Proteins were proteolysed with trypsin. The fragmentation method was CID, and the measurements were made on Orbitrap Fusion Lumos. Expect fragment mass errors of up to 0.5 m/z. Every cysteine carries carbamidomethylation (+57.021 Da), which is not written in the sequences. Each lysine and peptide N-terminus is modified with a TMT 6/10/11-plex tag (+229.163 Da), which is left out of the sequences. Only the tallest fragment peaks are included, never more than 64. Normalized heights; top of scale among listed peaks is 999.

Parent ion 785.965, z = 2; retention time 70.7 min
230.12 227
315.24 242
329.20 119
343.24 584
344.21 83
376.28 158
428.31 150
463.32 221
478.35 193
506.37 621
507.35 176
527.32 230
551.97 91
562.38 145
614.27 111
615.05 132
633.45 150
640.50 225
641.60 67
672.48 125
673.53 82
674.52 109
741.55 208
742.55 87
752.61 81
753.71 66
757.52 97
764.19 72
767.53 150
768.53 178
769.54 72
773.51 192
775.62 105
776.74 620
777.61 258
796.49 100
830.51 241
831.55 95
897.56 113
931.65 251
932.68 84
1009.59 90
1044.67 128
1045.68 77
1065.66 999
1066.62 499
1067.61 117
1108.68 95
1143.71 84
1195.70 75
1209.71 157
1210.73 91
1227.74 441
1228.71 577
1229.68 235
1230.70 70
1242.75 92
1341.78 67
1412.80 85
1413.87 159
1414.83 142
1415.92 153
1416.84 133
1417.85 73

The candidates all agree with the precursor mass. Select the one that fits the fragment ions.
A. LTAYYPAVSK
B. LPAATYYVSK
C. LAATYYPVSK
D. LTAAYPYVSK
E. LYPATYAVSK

E, LYPATYAVSK. Count the b and y ions that match: 10 for A, 9 for B, 9 for C, 9 for D and 16 for E.

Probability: 99%
Peaks accounted for:
315.24	a1
343.24	b1
376.28	y1
463.32	y2
478.35	a2
506.37	b2
507.35	b2 iso1
562.38	y3
615.05	y9^2+
633.45	y4
674.52	b4
757.52	b5-H2O
775.62	b5
776.74	precursor-H2O^2+
796.49	y5
897.56	y6
1009.59	b7
1065.66	y8
1066.62	y8 iso1
1108.68	b8
1195.70	b9
1228.71	y9
1229.68	y9 iso1